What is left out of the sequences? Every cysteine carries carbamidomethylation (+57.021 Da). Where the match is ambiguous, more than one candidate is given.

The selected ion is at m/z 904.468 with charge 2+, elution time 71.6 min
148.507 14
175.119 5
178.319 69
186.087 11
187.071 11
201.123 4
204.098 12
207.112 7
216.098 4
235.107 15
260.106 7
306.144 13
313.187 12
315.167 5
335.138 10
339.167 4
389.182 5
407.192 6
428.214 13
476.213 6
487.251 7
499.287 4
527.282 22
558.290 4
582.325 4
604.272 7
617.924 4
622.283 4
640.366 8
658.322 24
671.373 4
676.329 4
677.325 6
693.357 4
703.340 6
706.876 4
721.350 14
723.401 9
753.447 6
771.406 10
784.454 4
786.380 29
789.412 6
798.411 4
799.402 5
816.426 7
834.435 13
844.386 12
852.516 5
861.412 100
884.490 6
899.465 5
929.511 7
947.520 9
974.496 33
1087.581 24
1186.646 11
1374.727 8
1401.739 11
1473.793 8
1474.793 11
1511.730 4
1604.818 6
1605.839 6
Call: YAATSQVLLPSKDVMQG 99%
Modified residues: none; Calculated mass: 1806.9186 Da; Bonds covered: 11 of 16; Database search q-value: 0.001; Neutral mass: 1806.921 Da; Residues the ladder does not order: Y1-A2, S5-Q6, P10-S11, K12-D13, Q16-G17
Fragment matches: y2-H2O+ 186.087, y2-NH3+ 187.071, y2+ 204.098, a2+ 207.112, internal-SQ 216.098, b2+ 235.107, internal-MQ 260.106, b3+ 306.144, internal-PSK 313.187, internal-SQV 315.167, y3+ 335.138, b4-H2O+ 389.182, b4+ 407.192, internal-PSKD 428.214, b5-H2O+ 476.213, internal-PSKDV 527.282, b6-H2O+ 604.272, b6+ 622.283, internal-PSKDVM 658.322, y6+ 677.325, a7+ 693.357, b7-H2O+ 703.340, b7+ 721.350, b8-H2O+ 816.426, b8+ 834.435, y8-NH3+ 844.386, y8+ 861.412, b9-H2O+ 929.511, b9+ 947.520, y9+ 974.496, y10+ 1087.581, y11+ 1186.646, b13+ 1374.727, y13+ 1401.739, b14+ 1473.793, b14+ 13C 1474.793

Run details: This sample is of Homo sapiens origin. Sample details: method: Orbitrap Fusion Lumos, trypsin digest, EThcD. Protease for the digest: trypsin. Fragmentation: HCD.